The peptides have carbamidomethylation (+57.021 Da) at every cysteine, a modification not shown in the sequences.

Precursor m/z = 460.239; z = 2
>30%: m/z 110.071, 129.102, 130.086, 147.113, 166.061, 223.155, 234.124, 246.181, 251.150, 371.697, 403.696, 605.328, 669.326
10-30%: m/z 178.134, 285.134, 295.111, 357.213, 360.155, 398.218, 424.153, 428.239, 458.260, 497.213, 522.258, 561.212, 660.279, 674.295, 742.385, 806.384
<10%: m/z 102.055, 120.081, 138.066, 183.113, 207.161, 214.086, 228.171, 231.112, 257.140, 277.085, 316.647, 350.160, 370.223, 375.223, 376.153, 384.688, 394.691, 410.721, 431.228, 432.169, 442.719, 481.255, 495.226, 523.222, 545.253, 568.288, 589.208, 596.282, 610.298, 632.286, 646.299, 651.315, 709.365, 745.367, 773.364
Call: LHFM(+15.99)EVK (0.99)
Molecular formula: C42H66N10O11S | Calculated monoisotopic mass: 918.4633 Da | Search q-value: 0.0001 | Protein's organism: Homo sapiens | Measured neutral mass: 918.463 Da | Order not fixed by the main ion series: none
Peak assignments: b2 (251.150), y6^2 (403.696), y5-CH4SO (605.328), y5 (669.326), y6-CH4SO^2 (371.697), Imm-H (110.071), y2 (246.181), y1 (147.113), y1-H2O (129.102), a2 (223.155), y1-NH3 (130.086), int. FM(+15.99)E (424.153), int. HFM(+15.99)E (561.212), b5 (674.295), b3 (398.218), precursor-CH4SO^2 (428.239), int. FM(+15.99) (295.111), int. HF (285.134), y6 (806.384), y4-CH4SO (458.260), y4 (522.258), y6-CH4SO (742.385), y3-H2O (357.213), b4 (545.253), b5-CH4SO (610.298), int. FM(+15.99)EV (523.222), y3 (375.223), int. HF-CO (257.140), int. M(+15.99)EV (376.153), y2-H2O (228.171), Imm-E (102.055), int. M(+15.99)E (277.085), b6 (773.364), a5 (646.299), y6-H2O^2 (394.691), int. HFM(+15.99) (432.169), a3 (370.223), b4-CH4SO (481.255), b6-CH4SO (709.365), Imm-F (120.081), y5-H2O (651.315), a6 (745.367)

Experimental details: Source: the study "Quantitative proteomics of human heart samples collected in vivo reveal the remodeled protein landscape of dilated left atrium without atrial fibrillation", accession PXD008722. Sampled organism(s): Homo sapiens. Sample conditions: material: right atrium biopsy; clinical group: mitral valve regurgitation; fraction: 8. The sample was digested using trypsin. Fragmentation was carried out by HCD, with Q Exactive as the instrument.